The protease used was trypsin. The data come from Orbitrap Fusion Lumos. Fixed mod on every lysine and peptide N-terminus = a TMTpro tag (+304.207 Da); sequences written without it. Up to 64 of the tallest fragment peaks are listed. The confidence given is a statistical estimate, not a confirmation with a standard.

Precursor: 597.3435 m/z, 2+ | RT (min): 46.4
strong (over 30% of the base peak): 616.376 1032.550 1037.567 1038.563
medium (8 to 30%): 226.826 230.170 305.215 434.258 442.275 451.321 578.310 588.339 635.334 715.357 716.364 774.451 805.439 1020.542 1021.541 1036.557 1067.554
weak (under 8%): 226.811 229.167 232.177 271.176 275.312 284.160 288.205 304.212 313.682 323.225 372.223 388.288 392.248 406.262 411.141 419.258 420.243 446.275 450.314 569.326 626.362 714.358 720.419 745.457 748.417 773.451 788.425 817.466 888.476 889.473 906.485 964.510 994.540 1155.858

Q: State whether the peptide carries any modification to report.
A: Nope.

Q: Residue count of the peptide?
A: Length: 9 residues.

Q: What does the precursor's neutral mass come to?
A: Result 1192.672 Da; calc: (m/z − 1.00728) × 2.

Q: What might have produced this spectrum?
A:
* TGDGIGTLR, probability 99%

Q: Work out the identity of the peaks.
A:
y2 288.21
y4 446.28
y6 616.38
y8 788.43
b1 406.26
b3 578.31
b4 635.33
b5 748.42
b6 805.44
b7 906.49
y2-NH3 271.18
y3-NH3 372.22
b7-H2O 888.48
a5 720.42
parent-H2O++ 588.34
cleaved tag 305.22

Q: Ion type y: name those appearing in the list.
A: y2, y4, y6 and y8.